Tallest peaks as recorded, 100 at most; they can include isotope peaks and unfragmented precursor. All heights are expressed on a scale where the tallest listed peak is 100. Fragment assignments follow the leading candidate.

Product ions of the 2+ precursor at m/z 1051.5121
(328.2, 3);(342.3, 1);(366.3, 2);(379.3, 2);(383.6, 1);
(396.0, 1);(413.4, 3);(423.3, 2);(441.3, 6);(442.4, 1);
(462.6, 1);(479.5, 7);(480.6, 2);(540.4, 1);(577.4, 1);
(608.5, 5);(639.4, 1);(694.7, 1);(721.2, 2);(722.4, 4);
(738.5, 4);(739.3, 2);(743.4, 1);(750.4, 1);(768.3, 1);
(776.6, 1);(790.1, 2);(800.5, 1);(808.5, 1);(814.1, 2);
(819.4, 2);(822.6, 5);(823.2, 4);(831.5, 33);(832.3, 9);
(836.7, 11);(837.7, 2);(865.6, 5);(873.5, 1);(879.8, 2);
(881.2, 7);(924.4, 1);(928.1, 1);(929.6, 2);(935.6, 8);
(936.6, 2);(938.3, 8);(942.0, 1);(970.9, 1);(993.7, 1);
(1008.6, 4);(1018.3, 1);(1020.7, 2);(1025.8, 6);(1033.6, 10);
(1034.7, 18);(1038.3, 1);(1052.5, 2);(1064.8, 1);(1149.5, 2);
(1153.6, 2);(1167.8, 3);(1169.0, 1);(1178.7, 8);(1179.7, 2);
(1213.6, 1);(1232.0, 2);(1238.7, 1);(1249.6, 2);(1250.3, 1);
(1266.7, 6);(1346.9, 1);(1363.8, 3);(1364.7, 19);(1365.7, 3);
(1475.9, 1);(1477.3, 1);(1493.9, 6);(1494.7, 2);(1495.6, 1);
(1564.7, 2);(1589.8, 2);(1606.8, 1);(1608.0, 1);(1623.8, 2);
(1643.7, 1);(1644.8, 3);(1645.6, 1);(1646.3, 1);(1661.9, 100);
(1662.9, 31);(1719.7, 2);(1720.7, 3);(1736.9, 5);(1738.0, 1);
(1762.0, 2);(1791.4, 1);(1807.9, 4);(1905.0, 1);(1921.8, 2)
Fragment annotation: 479.5 (y4) | 608.5 (y5 +E) | 722.4 (y6 +N) | 836.7 (y7 +N) | 935.6 (y8 +V) | 1178.7 (y10 +NE) | 1364.7 (y12 +GE) | 1493.9 (y13 +E) | 1564.7 (y14 +A) | 1661.9 (y15 +P) | 831.5 (y15++) | 881.2 (y16++ +V) | 938.3 (y17++ +N) | 441.3 (b4) | 738.5 (b7 +PAE) | 1167.8 (b11) | 1266.7 (b12 +V) | 1623.8 (b15 +NNE) | 1736.9 (b16 +L) | 1807.9 (b17 +A) | 1921.8 (b18 +N) | 1644.8 (y15-NH3) | 822.6 (y15-H2O++) | 1249.6 (b12-NH3) | 1363.8 (b13-NH3) | 413.4 (a4) | 442.4 (b4 iso1) | 480.6 (y4 iso1) | 739.3 (b7 iso1) | 837.7 (y7 iso1) | 936.6 (y8 iso1) | 1169.0 (b11 iso1) | 1179.7 (y10 iso1) | 1365.7 (y12 iso1) | 1645.6 (y15-NH3 iso1) | 1662.9 (y15 iso1) | 1738.0 (b16 iso1)
Peptide call: INNVPAEGENEVNNELANR[Label:13C(6)] (99%)
Modifications: a heavy SILAC label on R19; Formula: C79[13C]6H138N28O34; Theoretical neutral mass: 2101.0132 Da; Precursor error: -1.7 ppm; Bond coverage: 15 of 18; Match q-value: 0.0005; Protein's organism: Mus musculus; Observed mass: 2101.010 Da; Residues the ladder does not order: I1-N2, G8-E9, N10-E11

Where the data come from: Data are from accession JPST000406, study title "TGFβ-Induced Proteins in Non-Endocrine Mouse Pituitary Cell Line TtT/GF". In terms of species, the sample is from Mus musculus. Protease used: trypsin. Instrument: LTQ Orbitrap. Expect fragment mass errors of up to 0.5 m/z.